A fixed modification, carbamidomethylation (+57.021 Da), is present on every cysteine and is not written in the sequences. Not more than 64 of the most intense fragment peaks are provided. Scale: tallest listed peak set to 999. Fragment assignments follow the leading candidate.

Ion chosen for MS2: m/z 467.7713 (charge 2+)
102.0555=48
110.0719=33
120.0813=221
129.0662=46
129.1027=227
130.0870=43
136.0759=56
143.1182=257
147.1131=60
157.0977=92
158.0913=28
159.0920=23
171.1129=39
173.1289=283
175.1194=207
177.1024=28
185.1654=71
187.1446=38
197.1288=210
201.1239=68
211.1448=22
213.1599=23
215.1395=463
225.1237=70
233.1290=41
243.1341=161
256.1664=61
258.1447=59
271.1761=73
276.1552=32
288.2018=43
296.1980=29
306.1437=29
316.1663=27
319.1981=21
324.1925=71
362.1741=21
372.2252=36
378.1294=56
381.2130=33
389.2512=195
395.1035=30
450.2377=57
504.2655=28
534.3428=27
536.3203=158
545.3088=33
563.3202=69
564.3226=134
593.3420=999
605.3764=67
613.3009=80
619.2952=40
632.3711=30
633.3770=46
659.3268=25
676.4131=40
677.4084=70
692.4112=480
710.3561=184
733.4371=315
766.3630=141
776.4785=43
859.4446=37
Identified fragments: 102.0555 (a1) | 120.0813 (F immonium) | 129.1027 (VG-CO internal) | 157.0977 (VG internal) | 158.0913 (y1-NH3) | 175.1194 (y1) | 185.1654 (LV-CO internal) | 213.1599 (LV internal) | 215.1395 (a2) | 225.1237 (b2-H2O) | 243.1341 (b2) | 271.1761 (y2-NH3) | 288.2018 (y2) | 306.1437 (GFT internal) | 324.1925 (b3-H2O) | 372.2252 (y3-NH3) | 381.2130 (b4-H2O) | 389.2512 (y3) | 536.3203 (y4) | 593.3420 (y5) | 692.4112 (y6)
Sequence: ELVGFTIR
Probability correct: 0.99
Also possible: -
Mods: none
Chemical formula: C43H71N11O12
Matched intensity: 55%
Bond coverage: 6 of 7
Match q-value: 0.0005
Taxon: Trypanosoma brucei

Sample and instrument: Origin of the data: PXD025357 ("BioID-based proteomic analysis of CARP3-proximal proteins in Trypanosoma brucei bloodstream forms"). Origin (species): Trypanosoma brucei. Sample details: material: cells; time: bloodstream form. Enzyme used for proteolysis: trypsin. Spectra from Q Exactive. Fragment peaks have been charge-reduced to 1+ wherever their charge could be determined.